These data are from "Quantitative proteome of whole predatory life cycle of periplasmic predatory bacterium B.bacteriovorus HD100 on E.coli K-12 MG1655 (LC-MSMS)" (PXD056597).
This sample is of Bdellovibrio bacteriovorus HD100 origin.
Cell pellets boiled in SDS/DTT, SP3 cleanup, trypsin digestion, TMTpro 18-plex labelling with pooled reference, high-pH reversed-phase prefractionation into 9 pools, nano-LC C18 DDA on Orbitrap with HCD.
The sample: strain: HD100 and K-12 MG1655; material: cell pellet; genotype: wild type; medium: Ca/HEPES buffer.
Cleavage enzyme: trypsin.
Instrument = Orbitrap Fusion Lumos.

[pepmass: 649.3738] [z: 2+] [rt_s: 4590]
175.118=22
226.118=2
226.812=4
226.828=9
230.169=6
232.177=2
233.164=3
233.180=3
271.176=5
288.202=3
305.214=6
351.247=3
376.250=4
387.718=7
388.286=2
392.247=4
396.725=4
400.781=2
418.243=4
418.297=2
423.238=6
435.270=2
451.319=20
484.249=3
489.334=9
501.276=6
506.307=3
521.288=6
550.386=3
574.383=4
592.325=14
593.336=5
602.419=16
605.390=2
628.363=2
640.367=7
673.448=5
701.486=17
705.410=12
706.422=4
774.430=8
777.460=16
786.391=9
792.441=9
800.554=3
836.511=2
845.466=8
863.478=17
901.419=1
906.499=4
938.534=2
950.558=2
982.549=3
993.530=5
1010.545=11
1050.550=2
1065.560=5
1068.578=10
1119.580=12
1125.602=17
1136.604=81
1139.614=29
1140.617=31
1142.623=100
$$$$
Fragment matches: 175.118: y1; 288.202: y2; 435.270: y3; 506.307: y4; 593.336: y5; 706.422: y6; 777.460: y7; 906.499: y8; 392.247: b1; 521.288: b2; 592.325: b3; 705.410: b4; 792.441: b5; 863.478: b6; 1010.545: b7; 271.176: y2-17; 418.243: y3-17; 774.430: b5-18; 845.466: b6-18; 982.549: a7; 640.367: prec-18^2+; 305.214: tag ion
What it could be:
#1 [TMTpro]-SEALSAFLR	0.99
Molecular formula: C52[13C]7H97N13[15N]2O17 | Calculated mass: 1296.7362 Da | Error: -2.5 ppm | Bond coverage: 8 of 8 | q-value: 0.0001 | Protein: Protein translocase subunit SecA (secA, Q6MR29) | Residues: 444-452 | Species: Bdellovibrio bacteriovorus